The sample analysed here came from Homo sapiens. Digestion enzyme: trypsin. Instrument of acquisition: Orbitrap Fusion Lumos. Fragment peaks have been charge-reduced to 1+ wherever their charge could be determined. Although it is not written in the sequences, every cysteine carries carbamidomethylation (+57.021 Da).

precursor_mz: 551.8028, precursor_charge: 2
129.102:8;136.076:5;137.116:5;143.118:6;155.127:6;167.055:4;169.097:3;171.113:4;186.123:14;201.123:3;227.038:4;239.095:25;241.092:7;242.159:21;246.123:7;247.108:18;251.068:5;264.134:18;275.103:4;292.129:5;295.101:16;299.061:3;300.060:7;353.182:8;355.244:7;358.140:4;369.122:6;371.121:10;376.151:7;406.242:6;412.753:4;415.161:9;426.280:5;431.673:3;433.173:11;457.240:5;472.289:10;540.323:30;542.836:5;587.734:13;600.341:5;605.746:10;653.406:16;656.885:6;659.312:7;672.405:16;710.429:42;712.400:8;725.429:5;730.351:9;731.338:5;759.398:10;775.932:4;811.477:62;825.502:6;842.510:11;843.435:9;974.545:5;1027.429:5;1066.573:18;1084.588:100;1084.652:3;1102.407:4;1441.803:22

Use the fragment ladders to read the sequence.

Given a precursor m/z of 551.8028 and a charge of 2+, the neutral mass equals 1101.591 Da.

From a start of water plus a proton (19.018), the y ions read from the C-terminal end:
y1 155.127: +136.109 = K(+8.01)
y2 242.159: +87.032 = S
y3 355.244: +113.085 = L/I
y4 426.280: +71.036 = A
y5 540.323: +114.043 = N
y6 653.406: +113.083 = L/I
y7 710.429: +57.023 = G
y8 811.477: +101.048 = T
y9 974.545: +163.068 = Y
Subtract the last y ion from the whole peptide (MH+): 128.05 = Q

The matching peptide is QYTGINAISK[+8.0142]; 1101.591 Da is its calculated mass. The ladders do not distinguish L from I.

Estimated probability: 99%
Fragment assignments:
y8	811.477
y7	710.429
y5	540.323
y2	242.159
a2	264.134
y6	653.406
b4-NH3	433.173
b8-H2O	843.435
b7-H2O	730.351
y3	355.244
b6-H2O	659.312
b3-NH3	376.151
y1	155.127
y8++	406.242
y9	974.545
y4	426.280
imm Y	136.076
b2	292.129
y1-H2O	137.116
b7-NH3	731.338
b2-NH3	275.103